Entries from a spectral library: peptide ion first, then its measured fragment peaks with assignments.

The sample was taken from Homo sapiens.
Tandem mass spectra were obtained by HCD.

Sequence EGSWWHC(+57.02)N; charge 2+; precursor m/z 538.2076
110.072 ; intensité 81 [imm(H)]
120.081 ; intensité 50
129.103 ; intensité 14
130.065 ; intensité 23
132.081 ; intensité 18
133.061 ; intensité 13 [y1]
136.076 ; intensité 31
137.117 ; intensité 41
143.118 ; intensité 56
155.127 ; intensité 14
159.077 ; intensité 14 [a2]
159.092 ; intensité 100 [imm(W)]
169.061 ; intensité 20 [b2-H2O]
171.113 ; intensité 18
173.128 ; intensité 12
185.128 ; intensité 15
187.087 ; intensité 23
201.123 ; intensité 29
229.118 ; intensité 21
233.166 ; intensité 18
235.118 ; intensité 13
246.124 ; intensité 15
261.158 ; intensité 16
274.119 ; intensité 19
293.091 ; intensité 35 [y2]
298.096 ; intensité 26
321.237 ; intensité 27
324.146 ; intensité 79
396.167 ; intensité 20
414.177 ; intensité 47
424.161 ; intensité 22
430.151 ; intensité 77 [y3]
458.252 ; intensité 20
484.177 ; intensité 16 [internal WHC(+57.02)]
533.315 ; intensité 12
575.331 ; intensité 17
599.206 ; intensité 24 [y4-NH3]
607.335 ; intensité 31
616.229 ; intensité 64 [y4]
732.352 ; intensité 19
Probability correct: 98%

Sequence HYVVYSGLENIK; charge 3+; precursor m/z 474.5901
110.073 ; intensité 17 [imm(H)]
119.050 ; intensité 8
129.104 ; intensité 8 [y1-H2O]
130.088 ; intensité 7 [y1-NH3]
136.077 ; intensité 100 [imm(Y)]
143.119 ; intensité 11 [internal GL-CO]
147.114 ; intensité 11 [y1]
171.114 ; intensité 5 [internal GL]
173.130 ; intensité 5
200.141 ; intensité 5
223.110 ; intensité 4 [internal YS-CO]
226.085 ; intensité 6 [internal EN-H2O]
228.115 ; intensité 4
233.094 ; intensité 4 [internal YS-H2O]
235.146 ; intensité 4 [internal YV-CO]
243.136 ; intensité 4 [internal LE]
244.095 ; intensité 10 [internal EN]
251.104 ; intensité 4 [internal YS]
260.199 ; intensité 8 [y2]
263.142 ; intensité 6 [internal YV]
273.137 ; intensité 14 [a2]
301.132 ; intensité 49 [b2]
357.179 ; intensité 7 [internal LEN]
357.217 ; intensité 5 [y3-NH3]
374.243 ; intensité 12 [y3]
375.208 ; intensité 5
380.695 ; intensité 6
382.191 ; intensité 55 [b3-H2O]
400.202 ; intensité 44 [b3]
471.276 ; intensité 13 [a4]
485.276 ; intensité 19 [y4-H2O]
499.271 ; intensité 70 [b4]
503.287 ; intensité 35 [y4]
563.267 ; intensité 4
616.372 ; intensité 16 [y5]
634.338 ; intensité 4 [y11-NH3 2+]
662.336 ; intensité 13 [b5]
673.394 ; intensité 32 [y6]
760.427 ; intensité 22 [y7]
788.379 ; intensité 4 [b7-H2O]
Probability correct: 99%

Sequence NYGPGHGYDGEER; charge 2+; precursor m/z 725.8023
110.072 ; intensité 33 [imm(H)]
129.102 ; intensité 7
136.076 ; intensité 100 [imm(Y)]
137.116 ; intensité 15
147.113 ; intensité 6
155.127 ; intensité 7
175.119 ; intensité 12 [y1]
213.087 ; intensité 6
235.144 ; intensité 7
242.159 ; intensité 6
250.118 ; intensité 22 [a2]
266.159 ; intensité 5
278.113 ; intensité 18 [b2]
284.168 ; intensité 5
304.161 ; intensité 22 [y2]
335.136 ; intensité 6 [b3]
348.119 ; intensité 36
349.234 ; intensité 7
366.130 ; intensité 18
481.701 ; intensité 22 [y8 2+]
490.225 ; intensité 17 [y4]
558.746 ; intensité 25 [y10 2+]
559.238 ; intensité 17
569.730 ; intensité 6
578.241 ; intensité 5 [y11-H2O 2+]
587.249 ; intensité 53 [y11 2+]
668.779 ; intensité 16 [y12 2+]
673.775 ; intensité 12
674.273 ; intensité 21
708.786 ; intensité 6
717.292 ; intensité 24 [precursor-NH3 2+]
742.347 ; intensité 56
807.307 ; intensité 5
825.337 ; intensité 39 [y7]
841.415 ; intensité 17
962.390 ; intensité 17 [y8]
1116.472 ; intensité 15 [y10]
1117.461 ; intensité 6
1173.480 ; intensité 14 [y11]
1206.530 ; intensité 11
Probability correct: 99%